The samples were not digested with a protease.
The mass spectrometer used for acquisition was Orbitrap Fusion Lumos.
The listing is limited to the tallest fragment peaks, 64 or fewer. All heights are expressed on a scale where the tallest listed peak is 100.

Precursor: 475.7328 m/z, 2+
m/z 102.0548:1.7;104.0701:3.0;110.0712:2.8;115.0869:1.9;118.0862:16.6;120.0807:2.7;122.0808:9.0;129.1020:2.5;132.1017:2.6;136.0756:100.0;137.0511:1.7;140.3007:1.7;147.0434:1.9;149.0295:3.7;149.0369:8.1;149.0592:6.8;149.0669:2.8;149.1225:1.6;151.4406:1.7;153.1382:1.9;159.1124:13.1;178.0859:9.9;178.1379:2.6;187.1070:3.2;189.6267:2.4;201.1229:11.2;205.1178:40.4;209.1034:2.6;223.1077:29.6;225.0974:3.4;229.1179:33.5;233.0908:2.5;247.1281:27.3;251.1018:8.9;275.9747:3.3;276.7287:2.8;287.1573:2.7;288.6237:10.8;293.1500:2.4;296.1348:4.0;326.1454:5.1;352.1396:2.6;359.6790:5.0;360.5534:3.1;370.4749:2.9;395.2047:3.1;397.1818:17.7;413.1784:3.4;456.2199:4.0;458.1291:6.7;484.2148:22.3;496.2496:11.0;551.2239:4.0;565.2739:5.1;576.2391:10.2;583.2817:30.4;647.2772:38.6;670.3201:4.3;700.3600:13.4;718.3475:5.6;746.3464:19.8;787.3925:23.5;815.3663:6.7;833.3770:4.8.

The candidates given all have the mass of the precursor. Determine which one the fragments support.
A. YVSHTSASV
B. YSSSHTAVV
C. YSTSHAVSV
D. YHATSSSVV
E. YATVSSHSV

YSTSHAVSV, choice C. How many b and y ions does each candidate match? 5 for A, 5 for B, 10 for C, 4 for D and 5 for E.

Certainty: near certain
Assigned peaks:
110.0712: imm. H
118.0862: y1
136.0756: imm. Y
187.1070: y2-18
205.1178: y2
209.1034: internal HA
223.1077: a2
225.0974: internal SH
233.0908: b2-18
251.1018: b2
288.6237: b5^2
296.1348: internal SHA
326.1454: internal TSH
395.2047: internal SHAV
397.1818: internal TSHA
413.1784: internal STSH
576.2391: b5
647.2772: b6
700.3600: y7
718.3475: a7
746.3464: b7
787.3925: y8
815.3663: b8-18
833.3770: b8